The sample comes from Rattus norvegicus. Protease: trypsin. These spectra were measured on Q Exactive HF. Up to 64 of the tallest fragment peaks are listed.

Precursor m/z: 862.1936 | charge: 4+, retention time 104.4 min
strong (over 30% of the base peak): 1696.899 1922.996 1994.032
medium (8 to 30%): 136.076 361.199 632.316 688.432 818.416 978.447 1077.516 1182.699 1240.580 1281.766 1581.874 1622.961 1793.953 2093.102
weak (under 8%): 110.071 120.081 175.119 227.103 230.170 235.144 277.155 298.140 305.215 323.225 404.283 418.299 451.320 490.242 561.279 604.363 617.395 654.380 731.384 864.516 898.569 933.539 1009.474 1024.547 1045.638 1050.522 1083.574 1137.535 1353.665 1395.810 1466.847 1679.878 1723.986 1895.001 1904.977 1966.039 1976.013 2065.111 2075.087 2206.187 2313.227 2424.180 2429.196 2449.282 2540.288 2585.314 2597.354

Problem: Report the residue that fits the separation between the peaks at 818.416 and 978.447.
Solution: Gap 160.031: cysteine (C) with carbamidomethylation, residue mass 160.031.

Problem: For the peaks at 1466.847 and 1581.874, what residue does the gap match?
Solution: The residue matching the gap of 115.027 is aspartate (D), residue mass 115.027.

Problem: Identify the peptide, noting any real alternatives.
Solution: {"[TMTpro]-VVNAPIFHVNADDPEAVIYVC[Carbamidomethyl]SVAAEWR": "near certain, 99%"}

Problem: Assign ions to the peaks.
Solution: imm H 110.071, imm F 120.081, imm Y 136.076, y1 175.119, int(PE) 227.103, int(IY) 277.155, int(PEA) 298.140, cleaved tag 305.215, y2 361.199, b1 404.283, y3 490.242, y4 561.279, b3 617.395, y5 632.316, b4 688.432, y6 731.384, y7 818.416, b6 898.569, y8 978.447, b7 1045.638, y9 1077.516, b8 1182.699, y10 1240.580, b9 1281.766, y11 1353.665, b10 1395.810, b11 1466.847, b12 1581.874, b13-NH3 1679.878, b13 1696.899, b14 1793.953, a15 1895.001, b15-H2O 1904.977, b15 1922.996, a16 1966.039, b16-H2O 1976.013, b16 1994.032, a17 2065.111, b17-H2O 2075.087, b17 2093.102, b18 2206.187

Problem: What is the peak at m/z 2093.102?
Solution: m/z 2093.102 = b17; the first 17 residues (VVNAPIFHVNADDPEAV), charge 1+.

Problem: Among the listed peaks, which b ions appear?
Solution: b1, b3, b4, b6, b7, b8, b9, b10, b11, b12, b13, b14, b15, b16, b17 and b18.

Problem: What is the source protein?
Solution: 2-oxoglutarate dehydrogenase-like, mitochondrial (Ogdhl, D3ZQD3), residues 454 to 481.

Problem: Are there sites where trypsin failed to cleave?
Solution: Zero.